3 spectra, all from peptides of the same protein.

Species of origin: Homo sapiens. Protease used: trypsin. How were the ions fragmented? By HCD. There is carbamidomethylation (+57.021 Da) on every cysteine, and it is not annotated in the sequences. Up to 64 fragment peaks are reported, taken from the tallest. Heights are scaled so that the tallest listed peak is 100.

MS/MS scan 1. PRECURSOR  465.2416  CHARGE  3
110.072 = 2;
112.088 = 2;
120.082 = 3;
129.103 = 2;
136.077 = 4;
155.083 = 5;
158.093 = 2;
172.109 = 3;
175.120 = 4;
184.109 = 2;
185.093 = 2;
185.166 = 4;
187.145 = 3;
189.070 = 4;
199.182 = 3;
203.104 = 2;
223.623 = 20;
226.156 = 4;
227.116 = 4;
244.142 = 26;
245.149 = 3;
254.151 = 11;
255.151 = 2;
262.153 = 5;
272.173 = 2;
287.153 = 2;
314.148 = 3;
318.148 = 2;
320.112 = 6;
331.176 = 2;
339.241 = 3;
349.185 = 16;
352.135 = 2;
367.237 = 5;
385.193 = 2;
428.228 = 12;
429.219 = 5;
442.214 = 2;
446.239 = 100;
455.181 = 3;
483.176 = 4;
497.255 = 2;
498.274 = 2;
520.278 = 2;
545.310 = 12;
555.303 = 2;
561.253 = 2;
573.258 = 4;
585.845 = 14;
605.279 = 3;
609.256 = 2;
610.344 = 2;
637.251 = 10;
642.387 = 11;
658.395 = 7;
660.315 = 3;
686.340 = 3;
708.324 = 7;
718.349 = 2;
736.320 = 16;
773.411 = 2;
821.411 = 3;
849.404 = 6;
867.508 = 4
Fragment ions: [(175.12, "y_1"), (262.15, "y_2"), (349.19, "y_3"), (446.24, "y_4"), (223.62, "y_4²⁺"), (545.31, "y_5"), (658.40, "y_6"), (189.07, "b_2"), (320.11, "b_3"), (483.18, "b_4"), (637.25, "b_6"), (736.32, "b_7"), (849.40, "b_8"), (158.09, "y_1-NH3"), (244.14, "y_2-H2O"), (331.18, "y_3-H2O"), (428.23, "y_4-H2O"), (455.18, "a_4"), (609.26, "a_6"), (708.32, "a_7"), (821.41, "a_8"), (155.08, "int. PG"), (185.09, "int. PS"), (254.15, "int. PGV"), (318.15, "int. YPG"), (352.14, "int. GMY"), (367.24, "int. PGVL"), (112.09, "imm(R-NH3)"), (136.08, "imm(Y)")]
Proposed sequence: MGMYPGVLVPSSR 0.99

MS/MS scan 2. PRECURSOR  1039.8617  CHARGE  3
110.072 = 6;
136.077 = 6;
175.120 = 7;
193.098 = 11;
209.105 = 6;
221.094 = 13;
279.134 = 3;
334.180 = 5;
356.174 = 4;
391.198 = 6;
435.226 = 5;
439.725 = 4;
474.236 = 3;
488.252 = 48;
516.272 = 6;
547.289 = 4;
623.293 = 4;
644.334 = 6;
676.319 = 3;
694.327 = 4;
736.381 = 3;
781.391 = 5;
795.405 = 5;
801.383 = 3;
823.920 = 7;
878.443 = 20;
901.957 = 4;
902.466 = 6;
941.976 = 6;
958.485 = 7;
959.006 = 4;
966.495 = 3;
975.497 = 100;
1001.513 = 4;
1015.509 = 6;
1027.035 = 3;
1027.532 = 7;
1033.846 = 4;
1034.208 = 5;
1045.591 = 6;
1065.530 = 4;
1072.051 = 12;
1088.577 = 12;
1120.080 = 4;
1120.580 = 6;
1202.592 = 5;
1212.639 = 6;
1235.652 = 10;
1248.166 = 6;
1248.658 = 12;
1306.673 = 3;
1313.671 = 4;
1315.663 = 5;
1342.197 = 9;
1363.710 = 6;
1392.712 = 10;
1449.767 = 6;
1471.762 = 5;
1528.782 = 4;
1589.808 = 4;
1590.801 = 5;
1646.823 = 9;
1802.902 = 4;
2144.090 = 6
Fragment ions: [(175.12, "y_1"), (516.27, "y_4"), (644.33, "y_5"), (781.39, "y_6"), (391.20, "y_6²⁺"), (878.44, "y_7"), (439.73, "y_7²⁺"), (975.50, "y_8"), (488.25, "y_8²⁺"), (1088.58, "y_9"), (1235.65, "y_10"), (1306.67, "y_11"), (1363.71, "y_12"), (1589.81, "y_14"), (795.41, "y_14²⁺"), (1646.82, "y_15"), (823.92, "y_15²⁺"), (1802.90, "y_17"), (901.96, "y_17²⁺"), (1027.04, "y_19²⁺"), (1120.08, "y_20²⁺"), (1212.64, "y_22²⁺"), (1248.17, "y_23²⁺"), (1313.67, "y_24²⁺"), (1342.20, "y_25²⁺"), (1392.71, "y_26²⁺"), (221.09, "b_2"), (334.18, "b_3"), (435.23, "b_4"), (623.29, "b_6"), (694.33, "b_7"), (1065.53, "b_10"), (1202.59, "b_11"), (1315.66, "b_12"), (1471.76, "b_14"), (736.38, "b_14²⁺"), (1528.78, "b_15"), (941.98, "b_19²⁺"), (1015.51, "b_20²⁺"), (1072.05, "b_21²⁺"), (1120.58, "b_22²⁺"), (958.49, "y_8-NH3"), (474.24, "b_5-H2O"), (676.32, "b_7-H2O"), (193.10, "a_2"), (1033.85, "precursor-H2O³⁺"), (110.07, "imm(H)"), (136.08, "imm(Y)"), (902.47, "y_17²⁺ 13C"), (1027.53, "y_19²⁺ 13C"), (1248.66, "y_23²⁺ 13C"), (1590.80, "y_14 13C")]
Proposed sequence: GYLTGMAGKWHLGVGPEGAFLPPHQGFHR 0.90

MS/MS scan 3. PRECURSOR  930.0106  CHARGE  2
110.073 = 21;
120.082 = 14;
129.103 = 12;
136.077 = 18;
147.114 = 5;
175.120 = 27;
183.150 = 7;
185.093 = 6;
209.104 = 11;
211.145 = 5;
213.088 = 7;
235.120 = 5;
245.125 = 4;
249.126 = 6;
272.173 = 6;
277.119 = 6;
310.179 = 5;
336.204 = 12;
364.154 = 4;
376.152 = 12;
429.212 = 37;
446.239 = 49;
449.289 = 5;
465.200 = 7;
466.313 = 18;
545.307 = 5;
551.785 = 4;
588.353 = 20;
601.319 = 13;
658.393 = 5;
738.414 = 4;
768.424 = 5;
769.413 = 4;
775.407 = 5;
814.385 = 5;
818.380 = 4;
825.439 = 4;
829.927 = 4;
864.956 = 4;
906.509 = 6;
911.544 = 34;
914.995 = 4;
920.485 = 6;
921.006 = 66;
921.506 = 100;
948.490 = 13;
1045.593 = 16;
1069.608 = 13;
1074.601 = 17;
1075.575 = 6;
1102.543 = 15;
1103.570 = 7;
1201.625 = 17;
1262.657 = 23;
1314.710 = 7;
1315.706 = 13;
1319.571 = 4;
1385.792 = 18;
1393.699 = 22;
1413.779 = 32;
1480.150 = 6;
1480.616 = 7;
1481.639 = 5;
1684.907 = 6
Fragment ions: [(175.12, "y_1"), (446.24, "y_4"), (545.31, "y_5"), (658.39, "y_6"), (911.54, "y_9"), (1074.60, "y_10"), (1262.66, "y_12"), (1393.70, "y_13"), (775.41, "y_14²⁺"), (211.15, "b_2"), (466.31, "b_4"), (948.49, "b_8"), (1102.54, "b_10"), (551.79, "b_10²⁺"), (1201.63, "b_11"), (601.32, "b_11²⁺"), (1314.71, "b_12"), (1413.78, "b_13"), (1684.91, "b_16"), (245.13, "y_2-NH3"), (429.21, "y_4-NH3"), (864.96, "y_16-NH3²⁺"), (449.29, "b_4-NH3"), (183.15, "a_2"), (920.49, "a_8"), (1385.79, "a_13"), (921.01, "precursor-H2O²⁺"), (921.51, "precursor-NH3²⁺"), (185.09, "int. PS"), (136.08, "imm(Y)")]
Proposed sequence: LPVRMGMYPGVLVPSSR 0.99

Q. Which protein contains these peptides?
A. Arylsulfatase A (ARSA, P15289).

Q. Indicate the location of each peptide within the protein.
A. LPVRMGMYPGVLVPSSR (81-97), MGMYPGVLVPSSR (85-97), GYLTGMAGKWHLGVGPEGAFLPPHQGFHR (115-143).

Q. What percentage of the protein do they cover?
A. The peptides cover 46 of the 507 residues, i.e. 9%.